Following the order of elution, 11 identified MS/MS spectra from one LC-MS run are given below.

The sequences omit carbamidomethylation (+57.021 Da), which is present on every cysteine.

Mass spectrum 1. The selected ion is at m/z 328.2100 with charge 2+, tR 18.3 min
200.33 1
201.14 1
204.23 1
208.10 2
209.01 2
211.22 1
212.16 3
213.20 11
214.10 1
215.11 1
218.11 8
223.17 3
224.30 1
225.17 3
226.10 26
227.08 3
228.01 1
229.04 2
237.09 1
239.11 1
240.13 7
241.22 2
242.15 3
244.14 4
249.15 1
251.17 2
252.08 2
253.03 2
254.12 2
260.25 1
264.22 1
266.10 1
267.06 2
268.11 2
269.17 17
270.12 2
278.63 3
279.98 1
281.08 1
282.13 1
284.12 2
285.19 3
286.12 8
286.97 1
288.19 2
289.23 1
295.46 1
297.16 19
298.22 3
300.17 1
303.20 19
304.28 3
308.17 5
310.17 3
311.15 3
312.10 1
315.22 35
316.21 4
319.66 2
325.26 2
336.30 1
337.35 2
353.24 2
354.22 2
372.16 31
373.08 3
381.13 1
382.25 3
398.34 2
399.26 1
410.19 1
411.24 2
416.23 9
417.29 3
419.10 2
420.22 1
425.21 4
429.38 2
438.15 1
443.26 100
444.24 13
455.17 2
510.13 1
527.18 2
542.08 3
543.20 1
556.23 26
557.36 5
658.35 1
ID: VIAGPAK
How sure: 0.98
Explained intensity: 55%
Cleavages seen: 5 of 6
Peak labels: y5 at 443.26, y3 at 315.22, y4 at 372.16, y6 at 556.23, y3-H2O at 297.16, y5 M+1 at 444.24, b2 at 213.20, y2 at 218.11, y6 M+1 at 557.36, y5-H2O at 425.21, y4 M+1 at 373.08, y6^2 at 278.63, y4-H2O at 354.22

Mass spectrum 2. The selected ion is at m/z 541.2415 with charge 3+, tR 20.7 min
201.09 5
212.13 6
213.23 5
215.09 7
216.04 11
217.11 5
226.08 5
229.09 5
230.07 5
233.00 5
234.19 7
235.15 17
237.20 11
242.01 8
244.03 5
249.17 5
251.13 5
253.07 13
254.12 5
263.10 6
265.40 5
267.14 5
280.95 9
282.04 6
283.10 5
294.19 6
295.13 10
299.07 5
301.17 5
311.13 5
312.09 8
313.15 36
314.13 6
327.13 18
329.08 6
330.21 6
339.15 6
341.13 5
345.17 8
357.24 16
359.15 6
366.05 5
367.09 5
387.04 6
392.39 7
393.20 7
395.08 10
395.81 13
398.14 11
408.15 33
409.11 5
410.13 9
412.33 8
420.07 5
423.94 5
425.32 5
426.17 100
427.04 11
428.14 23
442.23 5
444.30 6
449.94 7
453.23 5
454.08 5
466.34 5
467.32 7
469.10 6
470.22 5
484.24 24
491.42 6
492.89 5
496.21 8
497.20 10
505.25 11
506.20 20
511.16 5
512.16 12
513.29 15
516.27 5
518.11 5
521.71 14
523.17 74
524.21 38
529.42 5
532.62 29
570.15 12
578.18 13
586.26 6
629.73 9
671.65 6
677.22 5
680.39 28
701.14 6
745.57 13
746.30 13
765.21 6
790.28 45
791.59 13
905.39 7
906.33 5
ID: MMTSEHDPDQFKR
How sure: 0.99
Explained intensity: 21%
Cleavages seen: 7 of 12
Peak labels: b9^2 at 523.17, y6 at 790.28, y11^2 at 680.39, a2 at 235.15, y8^2 at 521.71, y6^2 at 395.81, y12^2 at 746.30, y10^2 at 629.73, y7 at 905.39, b2 at 263.10, y7 M+1 at 906.33

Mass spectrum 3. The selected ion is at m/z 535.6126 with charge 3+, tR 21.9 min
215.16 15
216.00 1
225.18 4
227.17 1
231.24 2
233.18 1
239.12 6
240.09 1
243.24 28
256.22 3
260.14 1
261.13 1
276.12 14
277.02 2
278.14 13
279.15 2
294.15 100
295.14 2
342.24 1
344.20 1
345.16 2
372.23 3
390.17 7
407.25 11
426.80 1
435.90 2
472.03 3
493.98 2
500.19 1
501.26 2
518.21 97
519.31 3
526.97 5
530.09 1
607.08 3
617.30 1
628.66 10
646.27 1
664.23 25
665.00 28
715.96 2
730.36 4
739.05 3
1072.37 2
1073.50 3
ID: VRPYTVNRPEDMK
How sure: 0.90
Explained intensity: 13%
Cleavages seen: 4 of 12
Peak labels: b11^2 at 664.23, y2 at 278.14, b2-NH3 at 239.12, b12^2 at 730.36, b2 at 256.22, b10^2 at 607.08

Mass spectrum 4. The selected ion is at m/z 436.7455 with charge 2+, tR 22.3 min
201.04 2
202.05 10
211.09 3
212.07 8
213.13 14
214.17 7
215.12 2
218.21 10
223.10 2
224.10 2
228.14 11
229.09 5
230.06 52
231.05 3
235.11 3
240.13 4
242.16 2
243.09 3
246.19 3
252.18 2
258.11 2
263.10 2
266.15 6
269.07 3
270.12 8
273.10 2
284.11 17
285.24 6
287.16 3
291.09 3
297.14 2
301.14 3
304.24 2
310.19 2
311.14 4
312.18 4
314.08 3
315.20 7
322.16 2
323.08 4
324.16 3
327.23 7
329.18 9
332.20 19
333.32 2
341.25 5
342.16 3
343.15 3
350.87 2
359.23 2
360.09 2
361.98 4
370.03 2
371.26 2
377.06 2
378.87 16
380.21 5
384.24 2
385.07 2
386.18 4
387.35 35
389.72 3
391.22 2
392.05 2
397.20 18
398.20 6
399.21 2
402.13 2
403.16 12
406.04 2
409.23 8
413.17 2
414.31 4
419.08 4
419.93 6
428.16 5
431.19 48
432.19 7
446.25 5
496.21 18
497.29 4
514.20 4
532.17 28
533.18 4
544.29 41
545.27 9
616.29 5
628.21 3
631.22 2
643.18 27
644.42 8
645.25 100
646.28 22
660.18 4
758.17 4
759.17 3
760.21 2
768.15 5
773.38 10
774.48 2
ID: DNVIVNAK
How sure: 0.99
Explained intensity: 33%
Cleavages seen: 5 of 7
Peak labels: b2 at 230.06, y4 at 431.19, y5 at 544.29, y6 at 643.18, y3 at 332.20, b2-NH3 at 213.13, y2 at 218.21, a2 at 202.05, y5 M+1 at 545.27, b3 at 329.18, b2-H2O at 212.07, y4 M+1 at 432.19, b3-NH3 at 312.18, b3-H2O at 311.14, a3 at 301.14

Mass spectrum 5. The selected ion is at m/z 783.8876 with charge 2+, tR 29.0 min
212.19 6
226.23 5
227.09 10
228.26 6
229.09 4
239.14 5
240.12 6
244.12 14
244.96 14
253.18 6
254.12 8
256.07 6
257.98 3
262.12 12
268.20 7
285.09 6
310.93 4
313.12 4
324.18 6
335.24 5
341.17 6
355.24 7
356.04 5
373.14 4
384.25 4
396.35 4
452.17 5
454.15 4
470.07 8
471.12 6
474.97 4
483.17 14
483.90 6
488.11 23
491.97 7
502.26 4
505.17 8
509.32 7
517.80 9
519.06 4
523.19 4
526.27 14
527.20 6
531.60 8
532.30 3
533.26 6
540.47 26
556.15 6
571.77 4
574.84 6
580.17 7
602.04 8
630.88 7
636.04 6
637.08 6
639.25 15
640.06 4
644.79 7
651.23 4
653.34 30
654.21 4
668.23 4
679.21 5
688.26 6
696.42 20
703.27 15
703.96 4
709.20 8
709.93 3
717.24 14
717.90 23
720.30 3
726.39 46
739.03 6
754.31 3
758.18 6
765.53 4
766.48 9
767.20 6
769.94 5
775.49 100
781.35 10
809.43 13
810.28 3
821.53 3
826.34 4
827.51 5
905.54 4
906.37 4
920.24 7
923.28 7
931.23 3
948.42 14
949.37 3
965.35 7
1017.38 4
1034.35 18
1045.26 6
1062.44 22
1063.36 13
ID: RGVGYYLRNPEQD
How sure: 0.99
Explained intensity: 26%
Cleavages seen: 6 of 12
Peak labels: b11^2 at 653.34, b9^2 at 540.47, y4 at 488.11, b9-NH3 at 1062.44, b6 at 696.42, y8 at 1034.35, b8-NH3 at 948.42, y2-H2O at 244.12, b9-NH3 M+1 at 1063.36, b7 at 809.43, y2 at 262.12, y8^2 at 517.80, b5 at 533.26, y3-H2O at 373.14, b3 at 313.12, b7 M+1 at 810.28, b8-NH3 M+1 at 949.37

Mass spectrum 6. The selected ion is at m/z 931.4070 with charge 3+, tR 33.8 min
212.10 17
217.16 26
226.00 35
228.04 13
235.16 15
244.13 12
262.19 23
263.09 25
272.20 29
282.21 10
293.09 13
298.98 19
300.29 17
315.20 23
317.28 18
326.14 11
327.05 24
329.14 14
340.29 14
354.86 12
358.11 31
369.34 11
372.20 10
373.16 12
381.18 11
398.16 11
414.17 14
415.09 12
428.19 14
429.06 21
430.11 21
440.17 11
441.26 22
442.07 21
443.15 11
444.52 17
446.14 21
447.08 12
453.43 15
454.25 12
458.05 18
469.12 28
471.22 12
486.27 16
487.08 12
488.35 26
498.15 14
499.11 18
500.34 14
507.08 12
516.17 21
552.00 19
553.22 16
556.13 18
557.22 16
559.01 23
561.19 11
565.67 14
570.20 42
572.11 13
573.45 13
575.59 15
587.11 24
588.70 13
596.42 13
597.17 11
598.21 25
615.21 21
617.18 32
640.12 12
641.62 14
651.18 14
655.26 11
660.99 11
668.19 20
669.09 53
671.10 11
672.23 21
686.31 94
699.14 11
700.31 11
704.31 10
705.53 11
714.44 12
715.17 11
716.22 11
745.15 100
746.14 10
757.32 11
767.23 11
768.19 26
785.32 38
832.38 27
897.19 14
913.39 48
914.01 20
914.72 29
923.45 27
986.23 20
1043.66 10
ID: FDDNGGGSVYYEPNSFGGPKESPEDK
How sure: 0.90
Explained intensity: 17%
Cleavages seen: 7 of 25
Peak labels: y14^2 at 745.15, y6-H2O at 686.31, y7 at 832.38, y4 at 488.35, b2 at 263.09, y2 at 262.19, a2 at 235.16, y10 at 1043.66, y6 at 704.31

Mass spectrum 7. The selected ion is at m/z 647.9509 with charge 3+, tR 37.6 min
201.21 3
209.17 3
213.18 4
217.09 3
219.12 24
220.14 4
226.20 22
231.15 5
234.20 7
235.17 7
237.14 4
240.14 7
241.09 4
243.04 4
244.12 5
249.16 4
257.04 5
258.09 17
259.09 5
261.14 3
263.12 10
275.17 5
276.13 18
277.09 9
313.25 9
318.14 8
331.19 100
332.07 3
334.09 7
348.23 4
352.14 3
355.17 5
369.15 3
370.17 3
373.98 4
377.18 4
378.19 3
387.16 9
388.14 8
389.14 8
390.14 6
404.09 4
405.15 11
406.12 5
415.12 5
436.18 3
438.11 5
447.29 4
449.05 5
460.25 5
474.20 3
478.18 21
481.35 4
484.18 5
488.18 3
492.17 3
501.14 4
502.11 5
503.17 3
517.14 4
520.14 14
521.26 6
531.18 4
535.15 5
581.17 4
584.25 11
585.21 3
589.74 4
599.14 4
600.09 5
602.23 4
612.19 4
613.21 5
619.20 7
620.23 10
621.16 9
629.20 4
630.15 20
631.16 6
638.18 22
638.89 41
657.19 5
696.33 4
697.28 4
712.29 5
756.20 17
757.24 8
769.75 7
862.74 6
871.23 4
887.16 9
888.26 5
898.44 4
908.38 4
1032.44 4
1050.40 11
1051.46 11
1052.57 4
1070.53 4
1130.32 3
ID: FAGEFDPQYMHVDEEK
How sure: 0.99
Explained intensity: 22%
Cleavages seen: 7 of 15
Peak labels: b2 at 219.12, y10^2 at 638.18, y2 or b3 at 276.13, b3-H2O or y2-H2O at 258.09, y6 at 756.20, y4 at 520.14, y8 at 1050.40, y3 or b4 at 405.15, b4-H2O or y3-H2O at 387.16, y6 M+1 at 757.24, y5 at 619.20, y4 M+1 at 521.26, y9^2 at 589.74, y5-NH3 at 602.23

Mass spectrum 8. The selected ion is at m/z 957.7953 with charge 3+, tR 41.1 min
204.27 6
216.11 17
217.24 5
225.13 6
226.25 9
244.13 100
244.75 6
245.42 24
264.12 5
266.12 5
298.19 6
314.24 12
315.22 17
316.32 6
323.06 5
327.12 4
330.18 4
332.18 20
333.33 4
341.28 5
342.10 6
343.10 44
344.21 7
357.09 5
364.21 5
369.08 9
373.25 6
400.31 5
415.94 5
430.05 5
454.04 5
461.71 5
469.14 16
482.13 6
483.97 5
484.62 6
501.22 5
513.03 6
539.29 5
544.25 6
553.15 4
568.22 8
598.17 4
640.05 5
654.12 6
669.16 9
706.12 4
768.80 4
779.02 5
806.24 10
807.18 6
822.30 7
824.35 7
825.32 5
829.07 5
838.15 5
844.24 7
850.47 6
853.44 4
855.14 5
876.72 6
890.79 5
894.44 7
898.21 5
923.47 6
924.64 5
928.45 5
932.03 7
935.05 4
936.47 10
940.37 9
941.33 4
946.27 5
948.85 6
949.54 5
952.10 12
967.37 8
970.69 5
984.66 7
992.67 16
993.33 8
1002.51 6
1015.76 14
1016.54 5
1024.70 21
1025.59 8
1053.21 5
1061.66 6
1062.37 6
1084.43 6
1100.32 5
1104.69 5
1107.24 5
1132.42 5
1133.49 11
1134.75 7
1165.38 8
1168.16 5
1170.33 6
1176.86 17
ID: GWVLSGSHPFQFEM(+15.99)GIDRENVHQGK
How sure: 0.99
Explained intensity: 33%
Cleavages seen: 6 of 24
Peak labels: b2 at 244.13, b3 at 343.10, y17^2 at 1024.70, y3 at 332.18, a2 at 216.11, a3 or y3-NH3 at 315.22, y4 at 469.14, parent-H2O^3 at 952.10, y21^3 or b8-H2O at 806.24, b7-H2O at 669.16, y5 at 568.22, b8 at 824.35

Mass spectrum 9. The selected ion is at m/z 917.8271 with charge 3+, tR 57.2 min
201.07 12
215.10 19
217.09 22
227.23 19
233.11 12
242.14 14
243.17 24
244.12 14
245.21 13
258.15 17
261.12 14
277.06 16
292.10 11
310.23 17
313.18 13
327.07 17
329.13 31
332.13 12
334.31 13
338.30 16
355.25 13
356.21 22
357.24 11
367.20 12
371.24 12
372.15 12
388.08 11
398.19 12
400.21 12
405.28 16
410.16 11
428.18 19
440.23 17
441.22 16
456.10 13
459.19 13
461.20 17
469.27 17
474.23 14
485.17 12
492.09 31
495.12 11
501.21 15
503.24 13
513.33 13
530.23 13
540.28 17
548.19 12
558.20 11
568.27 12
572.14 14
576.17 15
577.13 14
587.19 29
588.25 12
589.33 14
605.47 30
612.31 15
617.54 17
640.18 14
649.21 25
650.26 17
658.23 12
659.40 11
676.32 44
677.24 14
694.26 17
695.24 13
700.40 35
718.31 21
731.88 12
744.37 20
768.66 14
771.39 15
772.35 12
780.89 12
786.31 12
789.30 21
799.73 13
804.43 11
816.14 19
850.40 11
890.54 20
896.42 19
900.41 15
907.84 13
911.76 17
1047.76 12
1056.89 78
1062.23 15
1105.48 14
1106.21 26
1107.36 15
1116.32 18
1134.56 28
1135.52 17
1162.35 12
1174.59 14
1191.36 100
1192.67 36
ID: EIIM(+15.99)HPISSAIGSHAGPGTLAIFFLR
How sure: 0.99
Explained intensity: 22%
Cleavages seen: 8 of 25
Peak labels: y11 at 1191.36, y21^2 at 1056.89, y13^2 at 700.40, y10 at 1134.56, b2 at 243.17, b3 at 356.21, a2 at 215.10, y10 M+1 at 1135.52, b5 at 640.18, b4 at 503.24, b4-H2O at 485.17, b15^2 at 780.89, b7 at 850.40

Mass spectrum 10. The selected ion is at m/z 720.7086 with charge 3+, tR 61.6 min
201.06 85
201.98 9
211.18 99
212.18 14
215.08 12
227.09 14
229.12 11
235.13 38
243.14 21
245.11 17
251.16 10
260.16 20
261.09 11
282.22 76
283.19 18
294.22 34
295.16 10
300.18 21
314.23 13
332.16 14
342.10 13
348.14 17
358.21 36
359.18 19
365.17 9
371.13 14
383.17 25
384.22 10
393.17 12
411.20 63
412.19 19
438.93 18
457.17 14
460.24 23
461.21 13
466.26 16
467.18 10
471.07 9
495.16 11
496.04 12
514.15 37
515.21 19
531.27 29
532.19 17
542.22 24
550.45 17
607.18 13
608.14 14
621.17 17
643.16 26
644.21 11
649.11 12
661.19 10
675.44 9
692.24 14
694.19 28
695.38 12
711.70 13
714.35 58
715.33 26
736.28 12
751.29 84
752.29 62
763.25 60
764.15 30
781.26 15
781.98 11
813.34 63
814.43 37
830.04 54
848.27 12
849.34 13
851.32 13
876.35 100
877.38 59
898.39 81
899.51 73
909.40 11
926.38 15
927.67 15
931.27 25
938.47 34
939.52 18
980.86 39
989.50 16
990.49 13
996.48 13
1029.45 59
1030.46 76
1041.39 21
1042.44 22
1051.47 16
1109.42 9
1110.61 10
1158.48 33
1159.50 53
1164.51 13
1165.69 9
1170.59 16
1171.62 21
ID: AEVAMPHLFLISDEFAELK
How sure: 0.99
Explained intensity: 16%
Cleavages seen: 11 of 18
Peak labels: b2 at 201.06, y14^2 at 830.04, y17^2 at 980.86, y8 at 938.47, y16^2 at 931.27, y4 at 460.24, b3 at 300.18, y2 at 260.16, y8 M+1 at 939.52, y9 at 1051.47, b4 or y3-H2O at 371.13, y10 at 1164.51, y5 at 607.18, b8 at 849.34, y7 at 851.32, b9 at 996.48, b7 or y6 at 736.28, y10 M+1 at 1165.69

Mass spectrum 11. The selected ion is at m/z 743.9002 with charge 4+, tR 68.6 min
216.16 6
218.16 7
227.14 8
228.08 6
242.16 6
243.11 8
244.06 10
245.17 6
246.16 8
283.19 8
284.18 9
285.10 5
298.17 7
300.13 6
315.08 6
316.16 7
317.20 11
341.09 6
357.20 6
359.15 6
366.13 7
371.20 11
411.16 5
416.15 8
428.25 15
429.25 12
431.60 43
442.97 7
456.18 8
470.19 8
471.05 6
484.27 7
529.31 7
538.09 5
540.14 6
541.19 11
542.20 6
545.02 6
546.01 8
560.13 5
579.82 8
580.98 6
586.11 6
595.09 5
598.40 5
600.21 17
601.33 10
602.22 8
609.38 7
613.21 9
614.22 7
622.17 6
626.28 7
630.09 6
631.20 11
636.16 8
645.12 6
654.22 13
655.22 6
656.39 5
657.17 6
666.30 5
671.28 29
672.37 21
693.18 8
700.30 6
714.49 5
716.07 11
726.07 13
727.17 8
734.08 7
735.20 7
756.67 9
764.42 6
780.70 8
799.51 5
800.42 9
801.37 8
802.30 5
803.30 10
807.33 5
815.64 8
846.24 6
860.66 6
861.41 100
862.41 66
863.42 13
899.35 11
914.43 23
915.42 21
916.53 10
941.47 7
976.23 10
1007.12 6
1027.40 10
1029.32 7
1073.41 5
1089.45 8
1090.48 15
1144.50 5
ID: LAGELGLPFAFAAHFSPANTVPALELYR
How sure: 0.90
Explained intensity: 32%
Cleavages seen: 12 of 27
Peak labels: y7 at 861.41, y7 M+1 at 862.41, y7^2 at 431.60, b7 at 654.22, b6 at 541.19, b18^2 at 899.35, b4 at 371.20, y13^2 at 716.07, y5 at 693.18, a5 at 456.18, b16^2 at 815.64, b5 at 484.27, b3 at 242.16, y6 at 764.42, b20^2 at 1007.12, b7 M+1 at 655.22

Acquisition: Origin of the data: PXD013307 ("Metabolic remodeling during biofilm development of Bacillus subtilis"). The material is from Bacillus subtilis subsp. subtilis NCIB 3610 = ATCC 6051 = DSM 10. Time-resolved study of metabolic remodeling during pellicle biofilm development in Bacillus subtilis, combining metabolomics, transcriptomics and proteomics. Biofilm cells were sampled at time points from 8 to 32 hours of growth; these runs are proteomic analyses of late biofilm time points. Sample conditions: strain: NCIB 3610; material: pellicle biofilm cells; time: 28 h. Cleavage enzyme: trypsin. Peptides were fragmented with HCD. Fragment masses are of low resolution, good to about 0.5 m/z.